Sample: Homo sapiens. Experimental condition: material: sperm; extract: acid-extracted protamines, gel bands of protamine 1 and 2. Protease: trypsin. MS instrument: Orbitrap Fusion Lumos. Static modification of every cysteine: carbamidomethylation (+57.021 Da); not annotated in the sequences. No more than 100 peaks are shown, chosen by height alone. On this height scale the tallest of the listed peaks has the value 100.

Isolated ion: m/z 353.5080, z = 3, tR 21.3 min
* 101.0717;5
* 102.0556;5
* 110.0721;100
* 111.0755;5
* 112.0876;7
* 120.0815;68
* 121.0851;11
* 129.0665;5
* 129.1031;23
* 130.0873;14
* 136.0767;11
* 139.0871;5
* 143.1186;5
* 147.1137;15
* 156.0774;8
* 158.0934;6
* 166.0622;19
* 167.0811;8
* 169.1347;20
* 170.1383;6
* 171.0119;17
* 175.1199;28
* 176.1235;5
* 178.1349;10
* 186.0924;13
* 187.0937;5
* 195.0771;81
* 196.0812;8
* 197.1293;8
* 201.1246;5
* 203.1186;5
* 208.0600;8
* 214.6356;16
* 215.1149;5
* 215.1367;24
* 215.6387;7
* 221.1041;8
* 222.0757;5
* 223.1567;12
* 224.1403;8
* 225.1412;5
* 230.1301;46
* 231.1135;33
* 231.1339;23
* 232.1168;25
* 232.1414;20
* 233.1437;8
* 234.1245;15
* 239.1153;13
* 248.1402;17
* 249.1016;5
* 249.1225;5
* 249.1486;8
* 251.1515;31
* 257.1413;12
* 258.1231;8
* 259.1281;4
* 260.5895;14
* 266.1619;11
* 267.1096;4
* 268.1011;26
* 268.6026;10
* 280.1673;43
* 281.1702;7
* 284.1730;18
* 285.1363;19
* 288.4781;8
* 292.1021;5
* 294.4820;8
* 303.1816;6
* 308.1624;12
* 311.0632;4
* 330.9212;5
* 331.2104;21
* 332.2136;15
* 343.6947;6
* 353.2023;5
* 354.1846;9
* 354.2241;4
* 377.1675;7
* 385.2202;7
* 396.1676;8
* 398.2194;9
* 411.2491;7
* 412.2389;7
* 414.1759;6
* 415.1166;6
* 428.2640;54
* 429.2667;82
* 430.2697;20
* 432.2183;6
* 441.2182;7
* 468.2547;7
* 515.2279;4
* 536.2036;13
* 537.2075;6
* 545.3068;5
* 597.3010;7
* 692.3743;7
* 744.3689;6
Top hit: LHFEM[+15.9949]THK
Assignment confidence: near certain
Modifications: oxidation on M5
Error: +0.6 ppm
Cleavages seen: 5 of 7
Protein: A-kinase anchor protein 3 (AKAP3, O75969)
Location: 97-104
Species: Homo sapiens
Measured neutral mass: 1057.502 Da
Order taken from the database: L1-H2, E4-M5
Assignments: 102.06: E immonium, 110.07: H immonium, 111.08: H immonium iso1, 120.08: F immonium, 121.09: F immonium iso1, 129.10: y1-H2O, 130.09: y1-NH3, 147.11: y1, 221.10: y5(3+), 223.16: a2, 251.15: b2, 258.12: y4-NH3(2+), 266.16: y2-H2O, 284.17: y2, 385.22: y3, 396.17: int HFE-H2O, 398.22: b3, 414.18: int HFE, 515.23: y4-NH3, 597.30: y5-CH4SO, 744.37: y6-CH4SO